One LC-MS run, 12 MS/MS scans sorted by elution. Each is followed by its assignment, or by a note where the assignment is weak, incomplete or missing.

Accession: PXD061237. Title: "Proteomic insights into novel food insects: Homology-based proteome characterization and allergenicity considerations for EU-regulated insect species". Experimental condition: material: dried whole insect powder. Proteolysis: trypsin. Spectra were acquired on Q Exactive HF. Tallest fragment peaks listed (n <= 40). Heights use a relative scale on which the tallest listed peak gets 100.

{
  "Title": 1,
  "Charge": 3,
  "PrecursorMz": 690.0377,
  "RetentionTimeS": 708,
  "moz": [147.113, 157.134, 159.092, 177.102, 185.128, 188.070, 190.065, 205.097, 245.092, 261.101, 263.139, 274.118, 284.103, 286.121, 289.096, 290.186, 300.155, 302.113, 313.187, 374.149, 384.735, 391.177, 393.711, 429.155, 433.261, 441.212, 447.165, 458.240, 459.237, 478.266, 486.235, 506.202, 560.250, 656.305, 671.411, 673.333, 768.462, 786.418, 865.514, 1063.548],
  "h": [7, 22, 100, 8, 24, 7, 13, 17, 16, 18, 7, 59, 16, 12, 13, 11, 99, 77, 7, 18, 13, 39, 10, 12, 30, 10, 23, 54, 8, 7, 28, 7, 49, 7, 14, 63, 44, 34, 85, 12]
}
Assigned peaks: y1 147.113; y6 671.411; y7 768.462; y7²⁺ 384.735; y8 865.514; y8²⁺ 433.261; b2 289.096; b4 447.165; b5 560.250; b6 673.333; b7 786.418; b4-H2O 429.155; a1 190.065; a2 261.101; int PPPSV 478.266
Candidate peptides:
1. (cam)-C(cam)ASALLLMATNPPPSVLQK (prob. 60%)

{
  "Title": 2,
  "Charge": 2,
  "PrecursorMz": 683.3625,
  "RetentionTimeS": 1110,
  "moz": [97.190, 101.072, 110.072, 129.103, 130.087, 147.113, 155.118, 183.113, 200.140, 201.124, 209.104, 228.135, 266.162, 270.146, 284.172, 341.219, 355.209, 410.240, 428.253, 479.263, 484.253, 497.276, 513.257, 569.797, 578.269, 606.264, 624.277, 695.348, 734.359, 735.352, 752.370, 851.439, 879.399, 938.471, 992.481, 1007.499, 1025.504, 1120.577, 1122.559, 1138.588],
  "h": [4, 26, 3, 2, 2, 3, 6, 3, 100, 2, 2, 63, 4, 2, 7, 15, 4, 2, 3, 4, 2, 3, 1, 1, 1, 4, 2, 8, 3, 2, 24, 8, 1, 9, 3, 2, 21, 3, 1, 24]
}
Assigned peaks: y1 147.113; y2 284.172; y3 355.209; y4 484.253; y6 695.348; y7 752.370; y8 851.439; y9 938.471; y10 1025.504; y10²⁺ 513.257; y11 1138.588; y11²⁺ 569.797; b2 228.135; b3 341.219; b4 428.253; y1-H2O 129.103; y1-NH3 130.087; y2-H2O 266.162; y7-H2O 734.359; y10-H2O 1007.499; y11-H2O 1120.577; b4-H2O 410.240; b5-H2O 497.276; a1 101.072; a2 200.140; int LS-H2O 183.113; int LS 201.124; int AH 209.104; imm H 110.072
Candidate peptides:
1. (cam)-AVLSSVGPNEAHK (prob. 70%)

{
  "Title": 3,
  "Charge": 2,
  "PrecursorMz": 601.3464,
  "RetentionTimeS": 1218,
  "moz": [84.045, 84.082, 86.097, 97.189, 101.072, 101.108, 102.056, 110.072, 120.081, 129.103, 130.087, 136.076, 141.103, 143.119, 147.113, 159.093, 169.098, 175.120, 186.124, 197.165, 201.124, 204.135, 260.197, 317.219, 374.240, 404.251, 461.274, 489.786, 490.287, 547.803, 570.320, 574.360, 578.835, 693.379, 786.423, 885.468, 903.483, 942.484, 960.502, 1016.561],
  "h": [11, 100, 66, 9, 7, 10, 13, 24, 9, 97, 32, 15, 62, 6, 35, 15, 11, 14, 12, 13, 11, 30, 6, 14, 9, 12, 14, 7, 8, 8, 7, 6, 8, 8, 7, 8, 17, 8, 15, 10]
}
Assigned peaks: y1 147.113; y2 260.197; y3 317.219; y4 404.251; y8 903.483; y9 1016.561; b1 186.124; b7 885.468; b8 942.484; y1-H2O 129.103; y1-NH3 130.087; imm E-H2O 84.045; imm K-NH3 84.082; imm L/I 86.097; imm Q 101.072; imm K 101.108; imm E 102.056
Candidate peptides:
1. (cam)-KLEQEISGLK (prob. 65%)
2. K(cam)LEQEISGLK (prob. 5%)
The fragments leave the site open.

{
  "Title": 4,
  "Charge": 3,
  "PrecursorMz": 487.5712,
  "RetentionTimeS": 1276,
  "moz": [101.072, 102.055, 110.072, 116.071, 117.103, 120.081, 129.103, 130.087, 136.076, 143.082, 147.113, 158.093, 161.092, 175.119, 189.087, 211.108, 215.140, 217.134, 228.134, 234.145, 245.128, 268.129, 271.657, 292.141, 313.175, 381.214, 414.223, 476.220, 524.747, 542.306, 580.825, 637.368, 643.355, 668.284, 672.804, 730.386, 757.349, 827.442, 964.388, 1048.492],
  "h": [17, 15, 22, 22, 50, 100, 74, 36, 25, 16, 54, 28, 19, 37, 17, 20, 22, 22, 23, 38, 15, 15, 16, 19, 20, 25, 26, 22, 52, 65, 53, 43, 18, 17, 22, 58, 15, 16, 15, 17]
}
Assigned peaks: y1 147.113; y2 234.145; y3 381.214; y6 757.349; y7²⁺ 476.220; y8 1048.492; y8²⁺ 524.747; b2 228.134; y1-H2O 129.103; y1-NH3 130.087; y11-NH3²⁺ 672.804; b2-NH3 211.108; int PH(cam)NFD 668.284; imm Q 101.072; imm H 110.072; imm F 120.081
Candidate peptides:
1. VQNAPH(cam)NFDFSK (prob. 75%)

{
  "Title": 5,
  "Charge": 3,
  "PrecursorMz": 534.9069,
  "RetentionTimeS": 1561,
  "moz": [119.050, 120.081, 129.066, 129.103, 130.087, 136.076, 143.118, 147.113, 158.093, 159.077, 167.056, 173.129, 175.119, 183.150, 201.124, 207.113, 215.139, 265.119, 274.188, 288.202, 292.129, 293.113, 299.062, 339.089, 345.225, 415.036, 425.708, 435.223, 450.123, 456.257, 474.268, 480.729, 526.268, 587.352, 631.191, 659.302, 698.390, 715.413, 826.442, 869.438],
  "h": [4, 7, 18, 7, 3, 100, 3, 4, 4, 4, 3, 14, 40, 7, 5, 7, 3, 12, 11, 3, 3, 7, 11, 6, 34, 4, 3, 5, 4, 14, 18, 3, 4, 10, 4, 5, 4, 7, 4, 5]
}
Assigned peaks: y1 175.119; y2 274.188; y3 345.225; y4 474.268; y5 587.352; y6 715.413; b2 129.066; b3 292.129; b6 631.191; y1-NH3 158.093; y4-H2O 456.257; y6-NH3 698.390; y7-H2O 826.442; imm Y 136.076
Candidate peptides:
1. GAYEEGQEQLEAVR with an aluminium ion in place of three protons (+23.958 Da) (unlocalised) (prob. 90%)

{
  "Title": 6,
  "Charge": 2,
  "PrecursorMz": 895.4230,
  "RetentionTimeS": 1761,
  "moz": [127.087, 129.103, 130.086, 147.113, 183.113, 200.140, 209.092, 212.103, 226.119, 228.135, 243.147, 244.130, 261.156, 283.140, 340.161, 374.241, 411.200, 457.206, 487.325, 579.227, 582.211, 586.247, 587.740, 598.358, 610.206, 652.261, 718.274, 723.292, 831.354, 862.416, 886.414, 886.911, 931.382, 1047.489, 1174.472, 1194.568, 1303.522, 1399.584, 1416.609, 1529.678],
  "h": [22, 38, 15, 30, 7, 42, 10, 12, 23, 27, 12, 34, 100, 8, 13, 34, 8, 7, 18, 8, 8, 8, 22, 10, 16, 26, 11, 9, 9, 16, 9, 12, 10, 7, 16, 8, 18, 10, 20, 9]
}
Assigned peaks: y1 147.113; y2 261.156; y3 374.241; y4 487.325; b2 228.135; b4 457.206; b5 610.206; b6 723.292; b8 931.382; b10 1174.472; b10²⁺ 587.740; b11 1303.522; b11²⁺ 652.261; b12 1416.609; b13 1529.678; y1-H2O 129.103; y1-NH3 130.086; y2-H2O 243.147; y2-NH3 244.130; y5-H2O 598.358; b10-NH3²⁺ 579.227; b12-NH3 1399.584; a2 200.140; a5 582.211; precursor-H2O²⁺ 886.414; precursor-NH3²⁺ 886.911
Candidate peptides:
1. NLNDEIAHQDELINK with an aluminium ion in place of three protons (+23.958 Da) (unlocalised) (prob. 90%)

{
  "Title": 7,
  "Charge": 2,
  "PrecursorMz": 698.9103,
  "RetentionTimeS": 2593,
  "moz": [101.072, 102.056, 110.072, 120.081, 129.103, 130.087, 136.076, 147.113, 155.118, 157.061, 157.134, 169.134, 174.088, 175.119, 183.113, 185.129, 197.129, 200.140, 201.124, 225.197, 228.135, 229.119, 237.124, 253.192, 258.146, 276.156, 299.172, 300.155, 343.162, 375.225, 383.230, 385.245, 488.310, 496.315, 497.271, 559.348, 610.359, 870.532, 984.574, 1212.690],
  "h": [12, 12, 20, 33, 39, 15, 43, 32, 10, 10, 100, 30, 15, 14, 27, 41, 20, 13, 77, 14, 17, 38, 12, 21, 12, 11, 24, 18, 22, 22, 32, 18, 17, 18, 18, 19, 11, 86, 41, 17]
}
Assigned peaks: y1 147.113; y2 276.156; y3 375.225; y4 488.310; y5 559.348; y8 870.532; y9 984.574; y11 1212.690; b2 185.129; b3 300.155; y1-H2O 129.103; y1-NH3 130.087; y2-H2O 258.146; a2 157.134; int LN-CO 200.140; int LN(deam)-CO 201.124; int LN 228.135; int LN(deam) 229.119; int N(deam)LN 343.162; int PTLA 383.230; int PTLAI 496.315; imm E 102.056
Candidate peptides:
1. ALN(deam)LNPTLAIVEK (prob. 95%)

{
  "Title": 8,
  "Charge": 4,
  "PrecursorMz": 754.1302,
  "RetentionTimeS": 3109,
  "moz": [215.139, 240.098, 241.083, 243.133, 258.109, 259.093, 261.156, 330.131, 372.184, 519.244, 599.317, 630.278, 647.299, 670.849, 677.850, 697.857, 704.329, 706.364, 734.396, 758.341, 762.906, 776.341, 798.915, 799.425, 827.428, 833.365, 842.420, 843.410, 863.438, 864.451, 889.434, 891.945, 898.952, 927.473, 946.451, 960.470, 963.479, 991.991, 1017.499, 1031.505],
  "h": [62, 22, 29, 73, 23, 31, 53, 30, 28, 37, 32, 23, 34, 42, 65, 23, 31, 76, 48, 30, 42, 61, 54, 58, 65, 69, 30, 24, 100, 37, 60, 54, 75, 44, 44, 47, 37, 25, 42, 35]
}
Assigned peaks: no ion series assigned
Candidate peptides: not identified

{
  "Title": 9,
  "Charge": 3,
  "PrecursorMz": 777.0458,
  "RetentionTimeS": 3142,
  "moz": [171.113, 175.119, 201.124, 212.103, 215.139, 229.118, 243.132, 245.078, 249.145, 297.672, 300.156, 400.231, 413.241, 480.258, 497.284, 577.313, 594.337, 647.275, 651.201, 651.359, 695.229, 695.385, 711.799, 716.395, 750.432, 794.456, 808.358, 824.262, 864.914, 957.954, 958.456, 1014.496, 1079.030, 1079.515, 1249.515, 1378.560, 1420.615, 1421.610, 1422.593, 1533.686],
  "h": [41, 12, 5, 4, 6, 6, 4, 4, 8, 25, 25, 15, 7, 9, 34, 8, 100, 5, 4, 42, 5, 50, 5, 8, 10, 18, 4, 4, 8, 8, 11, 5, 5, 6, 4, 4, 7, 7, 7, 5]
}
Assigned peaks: no ion series assigned
Candidate peptides: unassigned

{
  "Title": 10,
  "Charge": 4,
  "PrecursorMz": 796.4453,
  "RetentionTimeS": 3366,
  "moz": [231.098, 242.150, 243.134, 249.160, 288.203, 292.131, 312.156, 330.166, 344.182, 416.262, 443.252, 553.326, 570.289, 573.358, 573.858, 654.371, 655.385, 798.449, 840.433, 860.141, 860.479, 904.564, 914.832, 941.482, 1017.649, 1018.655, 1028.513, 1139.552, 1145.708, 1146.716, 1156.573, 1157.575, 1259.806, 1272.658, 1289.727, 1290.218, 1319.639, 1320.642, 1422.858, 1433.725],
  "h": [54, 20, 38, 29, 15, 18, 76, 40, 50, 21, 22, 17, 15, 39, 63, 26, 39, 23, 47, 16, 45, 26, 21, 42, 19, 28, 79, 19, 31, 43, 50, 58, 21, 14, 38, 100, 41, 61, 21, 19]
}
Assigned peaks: y2 288.203; y3 416.262; y4 553.326; y5 654.371; y7 840.433; y8 941.482; y9 1028.513; y10 1156.573; y11 1319.639; b3 330.166; b4 443.252; y10-NH3 1139.552; b3-H2O 312.156; int TEL 344.182; y10 M+1 1157.575; y11 M+1 1320.642
Candidate peptides:
1. VTELYPNVLRPLLIQIYQSTGETHQIR with an M+1 precursor (prob. 80%)
2. VTELYPN(deam)VLRPLLIQIYQSTGETHQIR (prob. 5%)

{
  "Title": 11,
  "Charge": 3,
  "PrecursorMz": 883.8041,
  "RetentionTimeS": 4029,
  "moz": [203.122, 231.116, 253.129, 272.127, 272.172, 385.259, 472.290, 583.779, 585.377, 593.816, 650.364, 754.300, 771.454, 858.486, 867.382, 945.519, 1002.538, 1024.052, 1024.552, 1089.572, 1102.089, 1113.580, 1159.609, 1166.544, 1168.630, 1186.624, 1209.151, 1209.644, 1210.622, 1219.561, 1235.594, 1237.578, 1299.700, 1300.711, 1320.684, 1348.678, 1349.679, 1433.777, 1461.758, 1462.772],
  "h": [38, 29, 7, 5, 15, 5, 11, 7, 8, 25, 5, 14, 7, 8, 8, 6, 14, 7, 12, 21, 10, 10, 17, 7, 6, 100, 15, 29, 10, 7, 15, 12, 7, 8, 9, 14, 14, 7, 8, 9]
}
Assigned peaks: y2 272.172; y3 385.259; y4 472.290; y5 585.377; y6 771.454; y7 858.486; y8 945.519; y9 1002.538; y10 1089.572; y11 1186.624; y11²⁺ 593.816; y12 1299.700; y12²⁺ 650.364; b2 231.116; b7 754.300; b8 867.382; b11 1166.544; b12 1237.578; y11-H2O 1168.630; b12-H2O 1219.561; a2 203.122; int VDG 272.127; y12 M+1 1300.711
Candidate peptides:
1. VMVDGVELLEGAILPSGSSWLSLPR with an aluminium ion in place of three protons (+23.958 Da); the site is not settled (prob. 90%)

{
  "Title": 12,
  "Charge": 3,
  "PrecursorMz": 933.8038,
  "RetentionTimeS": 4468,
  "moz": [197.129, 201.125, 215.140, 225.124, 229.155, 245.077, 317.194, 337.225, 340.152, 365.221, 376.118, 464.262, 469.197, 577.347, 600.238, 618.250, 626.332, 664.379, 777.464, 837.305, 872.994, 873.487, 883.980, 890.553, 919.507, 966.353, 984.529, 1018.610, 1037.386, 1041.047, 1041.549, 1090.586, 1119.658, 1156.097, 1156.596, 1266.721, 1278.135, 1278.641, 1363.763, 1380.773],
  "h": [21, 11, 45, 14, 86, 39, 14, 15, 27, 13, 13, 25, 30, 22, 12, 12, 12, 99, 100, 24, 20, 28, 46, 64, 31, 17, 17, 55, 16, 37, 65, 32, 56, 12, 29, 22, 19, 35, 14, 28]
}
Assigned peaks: y3 317.194; y4 464.262; y5 577.347; y6 664.379; y7 777.464; y8 890.553; y9 1018.610; y10 1119.658; y11 1266.721; y12 1380.773; y16²⁺ 872.994; b2-H2O 225.124; b3-H2O 340.152; b7-H2O 837.305; b8-H2O 966.353; b9-H2O 1037.386; a2 215.140; int LS 201.125; int PGPI 365.221; int PGPINF 626.332
Candidate peptides:
1. ELDEMVNEAPGPINFTQLLSLFAAR + an aluminium ion in place of three protons (+23.958 Da) (site open) (prob. 40%)